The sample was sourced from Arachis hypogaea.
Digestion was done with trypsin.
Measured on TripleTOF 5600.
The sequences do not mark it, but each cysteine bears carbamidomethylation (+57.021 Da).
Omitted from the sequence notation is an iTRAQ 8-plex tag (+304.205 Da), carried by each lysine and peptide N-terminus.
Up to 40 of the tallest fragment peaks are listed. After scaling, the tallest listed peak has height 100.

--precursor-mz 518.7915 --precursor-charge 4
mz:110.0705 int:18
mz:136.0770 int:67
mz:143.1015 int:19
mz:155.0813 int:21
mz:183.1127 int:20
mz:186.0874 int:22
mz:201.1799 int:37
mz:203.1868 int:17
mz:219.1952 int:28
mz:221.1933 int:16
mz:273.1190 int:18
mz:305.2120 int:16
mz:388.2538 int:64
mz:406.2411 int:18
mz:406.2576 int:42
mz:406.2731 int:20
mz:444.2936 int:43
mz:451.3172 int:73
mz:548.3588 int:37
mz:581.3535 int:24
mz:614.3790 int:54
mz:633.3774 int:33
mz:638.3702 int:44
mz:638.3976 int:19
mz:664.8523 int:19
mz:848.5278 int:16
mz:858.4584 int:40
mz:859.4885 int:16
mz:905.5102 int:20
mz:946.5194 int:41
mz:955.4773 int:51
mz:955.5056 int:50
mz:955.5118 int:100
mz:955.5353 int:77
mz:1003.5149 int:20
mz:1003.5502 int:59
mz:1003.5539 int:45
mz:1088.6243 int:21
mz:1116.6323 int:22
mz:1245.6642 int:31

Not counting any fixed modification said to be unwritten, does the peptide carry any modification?
Modifications to report: none.

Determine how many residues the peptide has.
17 residues.

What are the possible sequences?
TLNSGQVIPGYGHGVLR (confidence 99%)

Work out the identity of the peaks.
y9 = 955.5118, immonium Y = 136.0770, y6 = 638.3702, y4 = 444.2936, b1 = 406.2576, y8 = 858.4584, b3 = 633.3774, y5 = 581.3535, b6 = 905.5102, immonium H = 110.0705, internal-SGQ = 273.1190, intact tag = 305.2120